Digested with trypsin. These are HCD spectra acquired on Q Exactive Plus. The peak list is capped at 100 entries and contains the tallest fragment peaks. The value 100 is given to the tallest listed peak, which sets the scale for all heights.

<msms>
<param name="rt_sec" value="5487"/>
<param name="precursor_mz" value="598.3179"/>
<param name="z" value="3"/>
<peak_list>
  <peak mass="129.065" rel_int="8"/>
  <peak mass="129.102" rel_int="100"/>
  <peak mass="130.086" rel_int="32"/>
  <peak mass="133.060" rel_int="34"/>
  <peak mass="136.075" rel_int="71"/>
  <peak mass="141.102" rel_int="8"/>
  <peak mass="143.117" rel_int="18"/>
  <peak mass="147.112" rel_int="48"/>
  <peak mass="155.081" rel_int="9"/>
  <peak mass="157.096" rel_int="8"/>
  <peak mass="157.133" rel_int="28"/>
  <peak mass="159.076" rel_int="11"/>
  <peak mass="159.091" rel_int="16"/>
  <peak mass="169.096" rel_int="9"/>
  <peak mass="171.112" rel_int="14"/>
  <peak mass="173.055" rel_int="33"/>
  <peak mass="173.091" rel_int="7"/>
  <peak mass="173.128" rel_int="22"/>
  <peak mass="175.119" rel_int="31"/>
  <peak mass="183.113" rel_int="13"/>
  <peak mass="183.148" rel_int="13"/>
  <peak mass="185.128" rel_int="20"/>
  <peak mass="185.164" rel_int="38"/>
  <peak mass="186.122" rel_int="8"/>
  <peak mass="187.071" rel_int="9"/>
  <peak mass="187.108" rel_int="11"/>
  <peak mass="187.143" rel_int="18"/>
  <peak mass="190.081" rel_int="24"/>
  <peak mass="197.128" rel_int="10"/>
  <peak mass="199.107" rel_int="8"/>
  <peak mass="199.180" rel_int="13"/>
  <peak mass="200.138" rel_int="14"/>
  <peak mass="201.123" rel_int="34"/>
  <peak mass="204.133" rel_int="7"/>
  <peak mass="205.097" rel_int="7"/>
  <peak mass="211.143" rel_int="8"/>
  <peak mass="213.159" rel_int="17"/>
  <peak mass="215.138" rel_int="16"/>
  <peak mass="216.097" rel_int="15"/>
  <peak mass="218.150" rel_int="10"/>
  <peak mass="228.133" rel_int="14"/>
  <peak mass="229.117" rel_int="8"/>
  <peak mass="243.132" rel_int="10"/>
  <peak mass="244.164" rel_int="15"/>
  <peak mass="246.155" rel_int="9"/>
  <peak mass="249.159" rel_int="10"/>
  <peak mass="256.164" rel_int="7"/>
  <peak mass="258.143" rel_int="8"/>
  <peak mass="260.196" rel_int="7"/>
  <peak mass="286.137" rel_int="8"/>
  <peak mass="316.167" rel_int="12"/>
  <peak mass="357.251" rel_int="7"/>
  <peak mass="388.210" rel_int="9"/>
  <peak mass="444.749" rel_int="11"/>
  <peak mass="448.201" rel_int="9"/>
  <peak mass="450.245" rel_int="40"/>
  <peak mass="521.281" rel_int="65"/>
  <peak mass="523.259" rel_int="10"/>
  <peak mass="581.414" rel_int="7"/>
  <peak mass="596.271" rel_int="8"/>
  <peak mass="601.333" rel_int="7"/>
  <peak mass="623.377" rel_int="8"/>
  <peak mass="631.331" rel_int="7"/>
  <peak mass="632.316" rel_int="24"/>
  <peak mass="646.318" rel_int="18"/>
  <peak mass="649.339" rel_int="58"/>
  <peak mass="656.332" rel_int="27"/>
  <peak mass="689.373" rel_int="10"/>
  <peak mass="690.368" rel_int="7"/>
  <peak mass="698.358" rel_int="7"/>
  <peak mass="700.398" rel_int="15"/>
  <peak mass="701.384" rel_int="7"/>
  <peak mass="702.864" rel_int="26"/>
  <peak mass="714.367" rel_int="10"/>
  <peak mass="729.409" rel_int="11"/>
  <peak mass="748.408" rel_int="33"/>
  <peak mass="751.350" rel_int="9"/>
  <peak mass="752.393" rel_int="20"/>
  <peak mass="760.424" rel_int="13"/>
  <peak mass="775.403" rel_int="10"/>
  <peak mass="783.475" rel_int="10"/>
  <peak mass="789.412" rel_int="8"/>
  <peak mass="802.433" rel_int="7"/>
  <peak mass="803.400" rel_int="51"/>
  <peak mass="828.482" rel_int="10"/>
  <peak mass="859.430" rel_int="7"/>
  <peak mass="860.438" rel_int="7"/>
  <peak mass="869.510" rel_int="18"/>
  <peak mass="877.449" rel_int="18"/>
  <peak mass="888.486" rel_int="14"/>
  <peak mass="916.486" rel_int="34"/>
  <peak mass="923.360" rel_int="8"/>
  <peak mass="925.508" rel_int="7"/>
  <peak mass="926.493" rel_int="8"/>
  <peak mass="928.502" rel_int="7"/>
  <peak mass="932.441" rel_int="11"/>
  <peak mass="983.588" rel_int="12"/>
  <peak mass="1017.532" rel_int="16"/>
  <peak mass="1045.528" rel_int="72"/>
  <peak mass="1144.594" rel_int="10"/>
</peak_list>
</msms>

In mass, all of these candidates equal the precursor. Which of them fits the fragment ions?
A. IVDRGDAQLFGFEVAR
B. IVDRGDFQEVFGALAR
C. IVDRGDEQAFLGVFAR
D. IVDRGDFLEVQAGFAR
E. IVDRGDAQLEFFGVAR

Answer D: IVDRGDFLEVQAGFAR. Matched b and y ion counts: 4 for A, 5 for B, 4 for C, 13 for D and 4 for E.

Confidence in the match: 99%
Peak assignments:
b9 1045.53
y5 521.28
y6 649.34
b7 803.40
y4 450.25
a2 185.16
b8 916.49
y7 748.41
y1 175.12
b6 656.33
y6-NH3 632.32
y12-H2O++ 646.32
y8 877.45
b2 213.16
a9 1017.53
a8 888.49
b10 1144.59
a7 775.40
y2 246.16